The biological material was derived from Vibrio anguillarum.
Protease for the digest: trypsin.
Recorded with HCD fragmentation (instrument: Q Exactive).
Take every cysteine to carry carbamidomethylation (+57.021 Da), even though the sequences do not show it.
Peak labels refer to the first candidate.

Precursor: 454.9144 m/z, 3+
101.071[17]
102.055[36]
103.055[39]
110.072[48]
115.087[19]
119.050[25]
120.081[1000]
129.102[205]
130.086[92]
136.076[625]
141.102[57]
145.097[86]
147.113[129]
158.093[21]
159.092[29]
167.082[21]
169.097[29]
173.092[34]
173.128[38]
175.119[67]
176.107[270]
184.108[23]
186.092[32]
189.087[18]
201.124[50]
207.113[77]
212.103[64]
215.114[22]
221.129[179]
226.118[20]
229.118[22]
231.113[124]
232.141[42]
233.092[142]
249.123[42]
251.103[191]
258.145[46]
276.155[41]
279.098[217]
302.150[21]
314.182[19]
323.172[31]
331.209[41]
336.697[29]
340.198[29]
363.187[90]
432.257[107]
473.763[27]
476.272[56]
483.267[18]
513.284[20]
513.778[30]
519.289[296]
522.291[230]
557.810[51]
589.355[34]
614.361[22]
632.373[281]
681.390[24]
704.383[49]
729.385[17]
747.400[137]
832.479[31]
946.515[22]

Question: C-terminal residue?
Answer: Lysine (K)

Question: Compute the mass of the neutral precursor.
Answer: 1361.721 Da, i.e. (m/z − 1.00728) × 3.

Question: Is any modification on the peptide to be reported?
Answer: No, there is none to report.

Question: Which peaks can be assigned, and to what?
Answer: 147.113 = y1 +K, 276.155 = y2 +E, 363.187 = y3 +S, 476.272 = y4 +L, 589.355 = y5 +I, 704.383 = y6 +D, 832.479 = y7 +K, 946.515 = y8 +N, 473.763 = y8^2+, 522.291 = y9^2+ +P, 557.810 = y10^2+ +A, 249.123 = b2 +FT, 129.102 = y1-18, 130.086 = y1-17, 258.145 = y2-18, 173.092 = y3-18^2+, 513.284 = y9-18^2+, 513.778 = y9-17^2+, 231.113 = b2-18, 302.150 = b3-18, 221.129 = a2, 340.198 = internal PNK, 681.390 = internal PNKDIL, 102.055 = immonium E, 120.081 = immonium F

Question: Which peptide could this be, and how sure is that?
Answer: FTAPNKDILSEK (prob. 99%)
Likely interfering peptide: YDLSTVGR, 2+, precursor 455.74. Ions: 175.119 = y1, 232.141 = y2, 279.098 = b2, 331.209 = y3, 432.257 = y4, 519.289 = y5, 632.373 = y6, 747.400 = y7